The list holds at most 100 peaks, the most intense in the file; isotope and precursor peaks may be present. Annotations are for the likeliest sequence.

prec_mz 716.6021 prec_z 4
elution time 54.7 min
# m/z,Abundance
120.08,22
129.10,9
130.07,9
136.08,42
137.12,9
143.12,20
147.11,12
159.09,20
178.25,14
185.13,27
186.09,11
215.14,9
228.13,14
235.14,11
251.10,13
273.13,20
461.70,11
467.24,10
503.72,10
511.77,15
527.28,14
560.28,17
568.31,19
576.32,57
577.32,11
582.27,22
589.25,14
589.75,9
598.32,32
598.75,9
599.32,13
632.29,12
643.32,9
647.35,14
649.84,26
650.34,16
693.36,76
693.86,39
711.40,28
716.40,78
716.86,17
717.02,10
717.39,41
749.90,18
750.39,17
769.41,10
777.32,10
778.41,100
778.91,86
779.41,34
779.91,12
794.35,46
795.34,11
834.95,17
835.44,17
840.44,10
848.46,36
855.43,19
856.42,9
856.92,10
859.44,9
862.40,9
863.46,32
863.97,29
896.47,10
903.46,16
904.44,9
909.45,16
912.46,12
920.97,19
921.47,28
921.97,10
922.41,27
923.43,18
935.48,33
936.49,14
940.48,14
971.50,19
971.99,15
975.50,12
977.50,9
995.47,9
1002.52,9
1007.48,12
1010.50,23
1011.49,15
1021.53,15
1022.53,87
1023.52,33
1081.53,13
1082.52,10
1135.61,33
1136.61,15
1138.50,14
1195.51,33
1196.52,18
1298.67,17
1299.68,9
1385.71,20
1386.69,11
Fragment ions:
- 136.08: Y immonium
- 159.09: W immonium
- 185.13: y1
- 186.09: internal AN
- 228.13: internal GLG
- 251.10: internal SY
- 273.13: a2
- 461.70: b7++
- 467.24: b3
- 503.72: b8-NH3++
- 511.77: y9++
- 527.28: y4
- 568.31: y10++
- 582.27: b4
- 589.25: b10-H2O++
- 589.75: b10-NH3++
- 598.32: y5
- 599.32: y5 13C
- 649.84: y11++
- 693.36: y12++
- 693.86: y12++ 13C
- 711.40: y6
- 749.90: y13++
- 769.41: y14-H2O++
- 777.32: b6-NH3
- 778.41: y14++
- 778.91: y14++ 13C
- 779.41: y14++ 13C2
- 779.91: y14++ 13C3
- 794.35: b6
- 834.95: y15++
- 835.44: y15++ 13C
- 848.46: y7
- 863.46: y16++
- 863.97: y16++ 13C
- 912.46: y17-NH3++
- 920.97: y17++
- 921.47: y17++ 13C
- 921.97: y17++ 13C2
- 922.41: b7
- 935.48: y8
- 936.49: y8 13C
- 971.50: y18++
- 971.99: y18++ 13C
- 1022.53: y9
- 1135.61: y10
- 1136.61: y10 13C
- 1138.50: b9
- 1195.51: b10
- 1196.52: b10 13C
- 1298.67: y11
- 1385.71: y12
Peptide: NWR[+10.0083]DPDQTDGLGLSYLSSHIANVER[+10.0083] (prob. 0.99)
Mass error: -0.2 ppm; Explained intensity: 64%; Cleavages seen: 19 of 24; Source protein: Gelsolin (GSN, P06396); Position in protein: 395-419; Protein's organism: Homo sapiens; Stretches of unproven order: N1-R3, P5-D6, N22-E24

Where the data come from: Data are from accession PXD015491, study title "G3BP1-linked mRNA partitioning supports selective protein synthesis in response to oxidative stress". Species: Homo sapiens. Experimental condition: strain: PC-3; material: cells; extract: streptavidin pull-down of APEX-biotinylated proteins; silac mix: light empty-vector APEX control and heavy APEX-G3BP1. Digestion protease: trypsin. Fragment spectra were generated by HCD and measured on Orbitrap Fusion Lumos.